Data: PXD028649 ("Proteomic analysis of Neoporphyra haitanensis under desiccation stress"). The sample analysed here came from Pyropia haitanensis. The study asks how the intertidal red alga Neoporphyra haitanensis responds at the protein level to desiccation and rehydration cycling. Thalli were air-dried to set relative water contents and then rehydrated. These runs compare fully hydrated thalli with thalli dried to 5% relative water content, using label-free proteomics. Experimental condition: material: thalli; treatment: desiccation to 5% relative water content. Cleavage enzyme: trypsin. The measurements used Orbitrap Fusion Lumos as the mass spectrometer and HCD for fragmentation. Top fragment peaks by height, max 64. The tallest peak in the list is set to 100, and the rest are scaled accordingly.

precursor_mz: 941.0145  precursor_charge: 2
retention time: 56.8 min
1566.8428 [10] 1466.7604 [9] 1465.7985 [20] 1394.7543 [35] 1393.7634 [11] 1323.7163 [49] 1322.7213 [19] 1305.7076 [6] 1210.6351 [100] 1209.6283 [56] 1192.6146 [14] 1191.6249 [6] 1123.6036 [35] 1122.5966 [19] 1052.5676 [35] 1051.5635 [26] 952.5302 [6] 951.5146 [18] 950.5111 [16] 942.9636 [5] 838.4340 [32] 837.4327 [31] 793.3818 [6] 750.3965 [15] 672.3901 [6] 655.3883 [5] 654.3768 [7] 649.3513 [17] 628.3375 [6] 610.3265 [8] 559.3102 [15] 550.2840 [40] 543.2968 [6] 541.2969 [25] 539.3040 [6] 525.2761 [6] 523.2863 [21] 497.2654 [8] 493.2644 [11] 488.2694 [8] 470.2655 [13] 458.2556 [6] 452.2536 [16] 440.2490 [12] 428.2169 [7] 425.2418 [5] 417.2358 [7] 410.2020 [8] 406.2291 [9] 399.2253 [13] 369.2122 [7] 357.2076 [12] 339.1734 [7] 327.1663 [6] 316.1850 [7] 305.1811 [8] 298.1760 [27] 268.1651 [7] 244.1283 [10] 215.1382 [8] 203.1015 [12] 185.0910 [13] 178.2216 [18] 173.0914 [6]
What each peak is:
* 305.1811 = y3+
* 406.2291 = y4+
* 493.2644 = y5+
* 550.2840 = y6+
* 649.3513 = y7+
* 750.3965 = y8+
* 837.4327 = y9+
* 950.5111 = y10+
* 1051.5635 = y11+
* 1122.5966 = y12+
* 1209.6283 = y13+
* 1322.7213 = y14+
* 1393.7634 = y15+
* 203.1015 = b2+
* 316.1850 = b3+
* 417.2358 = b4+
* 488.2694 = b5+
* 559.3102 = b6+
* 672.3901 = b7+
* 1191.6249 = y13-H2O+
* 1192.6146 = y13-NH3+
* 1305.7076 = y14-NH3+
* 185.0910 = b2-H2O+
* 298.1760 = b3-H2O+
* 399.2253 = b4-H2O+
* 470.2655 = b5-H2O+
* 541.2969 = b6-H2O+
* 654.3768 = b7-H2O+
* 173.0914 = int TA
* 215.1382 = int TL
* 244.1283 = int TAA
* 838.4340 = y9+ isotope
* 951.5146 = y10+ isotope
Putative peptide: TTLTAAISATLSTVGSTSAK
Estimated confidence: secure, 99%
PTMs: none; Chemical formula: C79H141N21O31; Monoisotopic mass: 1880.0102 Da; Error: +2.2 ppm; Explained intensity: 52%; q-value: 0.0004; Source protein: Elongation factor Tu, chloroplastic (tufA, M9PQP5); Position in protein: 26-45